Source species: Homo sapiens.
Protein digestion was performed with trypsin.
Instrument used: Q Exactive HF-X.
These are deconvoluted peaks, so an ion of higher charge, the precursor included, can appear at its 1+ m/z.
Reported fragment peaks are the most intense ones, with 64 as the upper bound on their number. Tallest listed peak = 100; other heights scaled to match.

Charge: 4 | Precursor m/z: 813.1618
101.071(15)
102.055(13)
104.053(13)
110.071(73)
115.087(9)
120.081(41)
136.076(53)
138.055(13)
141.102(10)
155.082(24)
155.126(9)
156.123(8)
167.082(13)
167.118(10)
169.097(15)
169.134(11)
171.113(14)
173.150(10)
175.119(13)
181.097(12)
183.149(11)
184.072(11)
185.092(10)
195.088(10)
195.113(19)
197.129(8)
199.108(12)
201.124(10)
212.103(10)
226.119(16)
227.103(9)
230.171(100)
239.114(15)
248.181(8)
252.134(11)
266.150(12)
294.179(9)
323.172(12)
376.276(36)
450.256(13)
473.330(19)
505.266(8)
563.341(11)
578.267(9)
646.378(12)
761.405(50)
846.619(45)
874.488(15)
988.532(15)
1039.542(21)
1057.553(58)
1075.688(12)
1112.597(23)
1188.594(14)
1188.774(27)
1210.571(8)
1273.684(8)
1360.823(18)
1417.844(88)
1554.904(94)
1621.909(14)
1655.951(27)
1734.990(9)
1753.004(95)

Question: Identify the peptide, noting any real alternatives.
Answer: {"[TMT6plex]-GYLT[Phospho]DLNS[Phospho]MIPTHGGDINDIK[TMT6plex]K[TMT6plex]": "confident, 98%"}

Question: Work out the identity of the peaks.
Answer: {"376.276": "y1", "846.619": "y3", "1075.688": "y5", "1188.774": "y6", "1360.823": "y8", "1417.844": "y9", "1554.904": "y10", "1655.951": "y11", "1753.004": "y12", "450.256": "b2", "563.341": "b3", "1734.990": "y12-H2O", "646.378": "b4-H3PO4", "761.405": "b5-H3PO4", "874.488": "b6-H3PO4", "988.532": "b7-H3PO4", "171.113": "int(PT-CO)", "181.097": "int(PT-H2O)", "195.088": "int(HG)", "199.108": "int(PT)", "239.114": "int(TH)", "104.053": "Imm-M", "110.071": "Imm-H", "136.076": "Imm-Y", "230.171": "intact tag"}

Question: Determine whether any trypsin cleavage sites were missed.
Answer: Missed after K21; count 1.

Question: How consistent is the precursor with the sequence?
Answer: Calculated m/z 813.1613 implies an error of +0.6 ppm.

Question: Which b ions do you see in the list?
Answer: b2 and b3.